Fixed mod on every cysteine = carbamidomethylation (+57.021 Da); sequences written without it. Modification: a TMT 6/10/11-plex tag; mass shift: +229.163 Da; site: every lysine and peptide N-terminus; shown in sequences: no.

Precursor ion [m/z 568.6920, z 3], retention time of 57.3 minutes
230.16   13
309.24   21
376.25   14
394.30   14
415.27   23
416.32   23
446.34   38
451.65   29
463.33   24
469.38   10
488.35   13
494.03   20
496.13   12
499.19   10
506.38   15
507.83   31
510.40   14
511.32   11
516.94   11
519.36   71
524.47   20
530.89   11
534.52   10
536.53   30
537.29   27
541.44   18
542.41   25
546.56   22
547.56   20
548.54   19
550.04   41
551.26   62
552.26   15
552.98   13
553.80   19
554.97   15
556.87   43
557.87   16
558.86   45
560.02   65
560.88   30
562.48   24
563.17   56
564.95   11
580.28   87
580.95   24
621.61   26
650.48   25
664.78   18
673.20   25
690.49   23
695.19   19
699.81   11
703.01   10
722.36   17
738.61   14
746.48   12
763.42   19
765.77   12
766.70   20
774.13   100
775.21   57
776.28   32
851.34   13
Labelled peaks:
376.25	y1+
463.33	y2+
690.49	y4+
507.83	b5++
564.95	b6++
621.61	b7++
ID: AKENLNLSK, 95%
Elemental formula: C67[13C]12H137N16[15N]3O21; Error: -0.5 ppm; Share of listed intensity explained: 8%; Bond coverage: 4 of 8; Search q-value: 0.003; Protein: WD repeat and HMG-box DNA-binding protein 1 (WDHD1, O75717); Organism: Homo sapiens; Neutral mass: 1703.054 Da

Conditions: Biological source: Homo sapiens. Recorded for this sample: material: GFP-trap pulldown from cultured cells; treatment: GFP-trap pull-down; method: TMT 10plex, high-pH fractionated, SPS-MS3, Proteome Discoverer result file. Protein digestion was performed with trypsin. Method used for fragmentation: CID. The fragment scans are low resolution (about ±0.5 m/z).